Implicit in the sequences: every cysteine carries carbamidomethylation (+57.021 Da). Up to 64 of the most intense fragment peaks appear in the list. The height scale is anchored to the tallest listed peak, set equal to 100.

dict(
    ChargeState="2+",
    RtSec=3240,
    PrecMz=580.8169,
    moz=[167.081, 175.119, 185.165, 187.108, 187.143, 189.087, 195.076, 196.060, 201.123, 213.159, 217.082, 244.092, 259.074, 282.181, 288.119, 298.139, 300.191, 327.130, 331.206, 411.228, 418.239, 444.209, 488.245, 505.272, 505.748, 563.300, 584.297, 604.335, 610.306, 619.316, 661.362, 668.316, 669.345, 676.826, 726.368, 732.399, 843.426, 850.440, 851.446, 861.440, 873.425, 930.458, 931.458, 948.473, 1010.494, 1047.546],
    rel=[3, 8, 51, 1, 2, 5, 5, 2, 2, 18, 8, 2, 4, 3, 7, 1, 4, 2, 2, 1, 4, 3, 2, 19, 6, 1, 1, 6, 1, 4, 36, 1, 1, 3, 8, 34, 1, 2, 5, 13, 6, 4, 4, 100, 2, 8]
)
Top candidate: IVSEAGVSSGVR
Reliability: confident
Modified residues: none | Error: -0.4 ppm | Intensity explained: 83% | Cleavages seen: 10 of 11 | Species: Bdellovibrio bacteriovorus | Observed mass: 1159.619 Da
Fragment assignments: 175.119: y1, 185.165: a2, 187.108: internal-VS, 189.087: internal-SE-CO, 213.159: b2, 217.082: internal-SE, 282.181: b3-H2O, 288.119: internal-SEA, 300.191: b3, 331.206: y3, 418.239: y4, 488.245: y5-NH3, 505.272: y5, 604.335: y6, 661.362: y7, 732.399: y8, 843.426: y9-H2O, 861.440: y9, 930.458: y10-H2O, 931.458: y10-H2O M+1, 948.473: y10, 1047.546: y11
Probable second peptide in the scan: EM(ox)LDAGVHFGHQTQR, charge 3, m/z 581.27; its peaks: 669.345: y5, 726.368: y6, 873.425: y7, 1010.494: y8

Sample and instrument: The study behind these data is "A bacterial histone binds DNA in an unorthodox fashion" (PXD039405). Sample conditions: organism: Bdellovibrio bacteriovorus; material: cells; extract: whole cell extract; method: Q Exactive, HCD, 120 min gradient. Proteolysis: trypsin. Peptide fragmentation: HCD.